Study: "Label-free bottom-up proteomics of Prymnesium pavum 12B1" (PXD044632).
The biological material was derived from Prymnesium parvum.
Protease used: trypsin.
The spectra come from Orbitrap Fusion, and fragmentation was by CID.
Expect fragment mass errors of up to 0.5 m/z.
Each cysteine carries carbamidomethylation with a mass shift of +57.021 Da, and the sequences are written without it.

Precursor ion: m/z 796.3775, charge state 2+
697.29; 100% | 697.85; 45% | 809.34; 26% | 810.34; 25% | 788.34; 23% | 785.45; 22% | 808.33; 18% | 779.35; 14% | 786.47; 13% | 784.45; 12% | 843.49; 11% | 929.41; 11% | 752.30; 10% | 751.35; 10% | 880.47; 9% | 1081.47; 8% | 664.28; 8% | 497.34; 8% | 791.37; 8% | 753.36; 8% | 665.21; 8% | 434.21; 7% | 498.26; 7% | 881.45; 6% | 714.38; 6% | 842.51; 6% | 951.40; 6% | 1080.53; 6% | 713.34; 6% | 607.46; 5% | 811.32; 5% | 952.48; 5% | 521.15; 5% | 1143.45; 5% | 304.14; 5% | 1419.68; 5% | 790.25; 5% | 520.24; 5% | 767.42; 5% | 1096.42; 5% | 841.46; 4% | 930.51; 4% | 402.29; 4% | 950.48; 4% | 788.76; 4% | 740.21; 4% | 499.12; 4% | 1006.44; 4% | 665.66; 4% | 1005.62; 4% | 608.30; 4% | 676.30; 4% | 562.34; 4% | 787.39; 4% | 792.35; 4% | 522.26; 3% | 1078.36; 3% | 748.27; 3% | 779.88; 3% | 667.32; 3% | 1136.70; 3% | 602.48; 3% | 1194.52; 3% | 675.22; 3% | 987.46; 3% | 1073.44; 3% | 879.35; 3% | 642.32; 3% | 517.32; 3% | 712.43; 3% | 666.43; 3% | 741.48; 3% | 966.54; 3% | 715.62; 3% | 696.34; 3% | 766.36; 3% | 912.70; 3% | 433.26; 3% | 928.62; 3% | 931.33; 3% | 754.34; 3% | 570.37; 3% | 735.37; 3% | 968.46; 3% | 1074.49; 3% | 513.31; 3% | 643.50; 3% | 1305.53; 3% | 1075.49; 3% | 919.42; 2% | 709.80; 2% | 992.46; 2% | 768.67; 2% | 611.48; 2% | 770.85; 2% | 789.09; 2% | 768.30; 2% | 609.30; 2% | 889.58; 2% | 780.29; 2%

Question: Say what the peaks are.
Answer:
| m/z | ion |
|---|---|
| 788.34 | prec-NH3++ |
| 808.33 | y(8) |
| 784.45 | b(9) |
| 751.35 | y(7) |
| 664.28 | y(6) |
| 791.37 | y(8)-NH3 |
| 713.34 | b(8) |
| 304.14 | y(2) |
| 790.25 | y(8)-H2O |
| 520.24 | y(4) |
| 841.46 | b(10) |
| 950.48 | y(10) |
| 792.35 | y(8)-NH3 M+1 |
| 879.35 | y(9) |
| 642.32 | b(7) |
| 766.36 | b(9)-H2O |
| 433.26 | y(3) |
| 928.62 | b(11) |
| 513.31 | b(6) |

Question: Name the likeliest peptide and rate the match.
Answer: AVASALEAAGSGSSEER
P(correct): 0.99
Next best: -